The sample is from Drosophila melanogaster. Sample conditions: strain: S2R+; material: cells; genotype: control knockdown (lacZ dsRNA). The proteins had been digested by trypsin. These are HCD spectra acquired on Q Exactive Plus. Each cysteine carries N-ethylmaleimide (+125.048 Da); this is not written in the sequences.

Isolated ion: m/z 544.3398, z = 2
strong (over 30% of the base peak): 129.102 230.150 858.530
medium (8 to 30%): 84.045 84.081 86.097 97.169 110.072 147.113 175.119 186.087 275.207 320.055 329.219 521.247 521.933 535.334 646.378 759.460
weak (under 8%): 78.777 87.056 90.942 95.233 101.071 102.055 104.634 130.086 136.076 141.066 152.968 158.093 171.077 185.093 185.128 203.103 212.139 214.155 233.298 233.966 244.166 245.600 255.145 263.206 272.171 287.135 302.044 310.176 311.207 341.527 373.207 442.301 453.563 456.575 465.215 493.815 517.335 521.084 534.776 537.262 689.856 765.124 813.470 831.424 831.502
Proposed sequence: TKVLELEKK
Match probability: 99%
Precursor error: +0.2 ppm; Explained intensity: 61%; Cleavages seen: 7 of 8; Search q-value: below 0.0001; Protein's organism: Drosophila melanogaster; Measured neutral mass: 1086.665 Da
Fragment matches: Imm-E-H2O (84.045), Imm-K-NH3 (84.081), Imm-L/I (86.097), Imm-E (102.055), y1-H2O (129.102), y1-NH3 (130.086), y1 (147.113), b2-H2O (212.139), b2 (230.150), y2 (275.207), b3-H2O (311.207), b3 (329.219), b4 (442.301), y8++ (493.815), y4 (517.335), parent-H2O++ (535.334), y5 (646.378), y6 (759.460), b7 (813.470), y7 (858.530)